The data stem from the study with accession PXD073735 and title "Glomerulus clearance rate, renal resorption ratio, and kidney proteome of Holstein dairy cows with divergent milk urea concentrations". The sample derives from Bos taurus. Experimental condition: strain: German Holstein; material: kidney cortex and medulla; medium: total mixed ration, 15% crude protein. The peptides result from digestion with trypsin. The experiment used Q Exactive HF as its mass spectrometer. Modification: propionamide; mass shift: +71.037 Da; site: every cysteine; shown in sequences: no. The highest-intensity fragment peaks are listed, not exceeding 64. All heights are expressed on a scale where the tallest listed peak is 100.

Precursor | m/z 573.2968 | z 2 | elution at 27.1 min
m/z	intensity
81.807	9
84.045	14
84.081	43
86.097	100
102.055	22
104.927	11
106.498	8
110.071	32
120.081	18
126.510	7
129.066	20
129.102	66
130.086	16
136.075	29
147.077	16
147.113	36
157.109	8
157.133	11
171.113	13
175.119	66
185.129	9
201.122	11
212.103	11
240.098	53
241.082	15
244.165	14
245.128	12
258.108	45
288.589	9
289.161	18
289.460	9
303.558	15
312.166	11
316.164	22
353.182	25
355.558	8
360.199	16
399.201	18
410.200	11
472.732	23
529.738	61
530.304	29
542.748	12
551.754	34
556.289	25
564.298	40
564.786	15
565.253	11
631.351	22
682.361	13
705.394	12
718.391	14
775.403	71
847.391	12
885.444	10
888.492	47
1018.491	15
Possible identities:
1) EQLGSTGLAGGR - secure, 99%
Mods: none; Molecular formula: C46H80N16O18; Theoretical neutral mass: 1144.5836 Da; Explained intensity: 51%; Bonds covered: 8 of 11; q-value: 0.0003; From protein: Syntrophin beta 1 (SNTB1, F1MDV3); Protein's organism: Bos taurus; Measured neutral mass: 1144.579 Da; Order not shown by the fragments: E1-Q2, G7-L8
Labelled peaks:
| m/z | ion |
|---|---|
| 84.045 | imm E-18 |
| 86.097 | imm L/I |
| 102.055 | a(1) |
| 129.066 | internal-AG |
| 157.109 | y(1)-18 |
| 157.133 | internal-LA-28 |
| 171.113 | internal-LG |
| 175.119 | y(1) |
| 185.129 | internal-LA |
| 240.098 | b(2)-18 |
| 241.082 | b(2)-17 |
| 258.108 | b(2) |
| 289.161 | y(3) |
| 353.182 | b(3)-18 |
| 360.199 | y(4) |
| 410.200 | b(4)-18 |
| 530.304 | y(6) |
| 564.298 | parent-18^2 |
| 564.786 | parent-17^2 |
| 631.351 | y(7) |
| 718.391 | y(8) |
| 775.403 | y(9) |
| 888.492 | y(10) |